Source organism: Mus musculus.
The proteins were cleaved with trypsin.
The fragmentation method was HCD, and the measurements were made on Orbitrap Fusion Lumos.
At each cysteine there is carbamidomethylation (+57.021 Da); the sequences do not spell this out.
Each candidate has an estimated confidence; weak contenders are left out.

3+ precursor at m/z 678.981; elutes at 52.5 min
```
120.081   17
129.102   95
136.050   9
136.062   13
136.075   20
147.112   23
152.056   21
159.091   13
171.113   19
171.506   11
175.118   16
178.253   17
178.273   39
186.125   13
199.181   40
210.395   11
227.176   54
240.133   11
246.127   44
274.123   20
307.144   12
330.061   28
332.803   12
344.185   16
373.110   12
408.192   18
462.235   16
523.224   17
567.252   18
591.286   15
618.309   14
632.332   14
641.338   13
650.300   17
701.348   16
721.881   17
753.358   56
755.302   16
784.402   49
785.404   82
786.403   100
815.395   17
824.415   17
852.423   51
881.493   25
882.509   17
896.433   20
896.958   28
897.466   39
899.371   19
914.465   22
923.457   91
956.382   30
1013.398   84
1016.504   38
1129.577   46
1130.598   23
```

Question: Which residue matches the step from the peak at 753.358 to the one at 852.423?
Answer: A difference of 99.065 is observed; it matches valine (V), residue mass 99.068.

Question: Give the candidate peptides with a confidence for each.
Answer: KGAFDAYVAVGGGSTMDTCK [confident, 99%]

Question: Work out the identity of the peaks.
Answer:
  120.081 b3-H2O++
  129.102 y1-H2O
  136.075 Imm-Y
  147.112 y1
  186.125 b2
  240.133 b3-NH3
  307.144 y2
  408.192 y3
  462.235 b9++
  523.224 y4
  753.358 b7
  755.302 y6
  852.423 b8
  899.371 y8
  923.457 b9
  956.382 y9
  1013.398 y10

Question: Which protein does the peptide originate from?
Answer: Hydroxyacid-oxoacid transhydrogenase, mitochondrial (Adhfe1, Q8R0N6), residues 126 to 145.

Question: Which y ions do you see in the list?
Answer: y1, y2, y3, y4, y6, y8, y9 and y10.

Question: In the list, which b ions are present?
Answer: b2, b7, b8 and b9.